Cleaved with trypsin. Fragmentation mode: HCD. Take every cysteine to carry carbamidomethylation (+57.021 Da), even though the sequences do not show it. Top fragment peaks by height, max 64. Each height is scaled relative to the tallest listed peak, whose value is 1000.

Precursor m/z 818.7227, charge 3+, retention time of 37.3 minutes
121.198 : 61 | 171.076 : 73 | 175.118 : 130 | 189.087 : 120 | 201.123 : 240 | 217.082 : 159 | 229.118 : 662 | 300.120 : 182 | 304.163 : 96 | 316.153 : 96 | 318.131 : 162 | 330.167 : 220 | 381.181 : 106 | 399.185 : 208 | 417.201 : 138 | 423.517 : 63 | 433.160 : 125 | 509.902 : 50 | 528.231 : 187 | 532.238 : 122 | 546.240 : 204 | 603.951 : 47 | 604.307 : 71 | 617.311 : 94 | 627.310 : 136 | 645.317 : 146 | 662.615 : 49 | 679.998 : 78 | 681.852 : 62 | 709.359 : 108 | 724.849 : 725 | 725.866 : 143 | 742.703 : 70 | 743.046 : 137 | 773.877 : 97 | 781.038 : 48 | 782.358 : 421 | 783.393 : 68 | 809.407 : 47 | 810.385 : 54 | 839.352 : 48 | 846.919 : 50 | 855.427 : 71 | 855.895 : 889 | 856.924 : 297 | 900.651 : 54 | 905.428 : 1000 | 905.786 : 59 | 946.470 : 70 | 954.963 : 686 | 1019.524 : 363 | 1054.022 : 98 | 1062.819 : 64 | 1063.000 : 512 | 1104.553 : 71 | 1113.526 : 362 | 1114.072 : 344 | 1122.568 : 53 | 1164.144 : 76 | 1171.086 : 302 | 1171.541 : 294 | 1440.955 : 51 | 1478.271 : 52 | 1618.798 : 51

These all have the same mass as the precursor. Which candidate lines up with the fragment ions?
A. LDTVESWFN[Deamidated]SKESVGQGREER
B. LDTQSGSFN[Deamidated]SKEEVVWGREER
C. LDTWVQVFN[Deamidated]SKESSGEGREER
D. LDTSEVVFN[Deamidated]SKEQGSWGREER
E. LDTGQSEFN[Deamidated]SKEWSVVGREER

Answer: D
In terms of matched b and y ions, the counts are 8 for A, 7 for B, 8 for C, 14 for D and 6 for E.

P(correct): 95%
Fragment assignments:
ion	m/z
y1	175.118
y2	304.163
y12++	724.849
y13++	782.358
y14++	855.895
y15++	905.428
y16++	954.963
y18++	1063.000
y19++	1113.526
b2	229.118
b3	330.167
b4	417.201
b5	546.240
b6	645.317
b4-H2O	399.185
b5-H2O	528.231
a2	201.123
a6	617.311
int(TS-H2O)	171.076
int(TS)	189.087
int(DT)	217.082
int(TSE-H2O)	300.120
int(SEV)	316.153
int(TSE)	318.131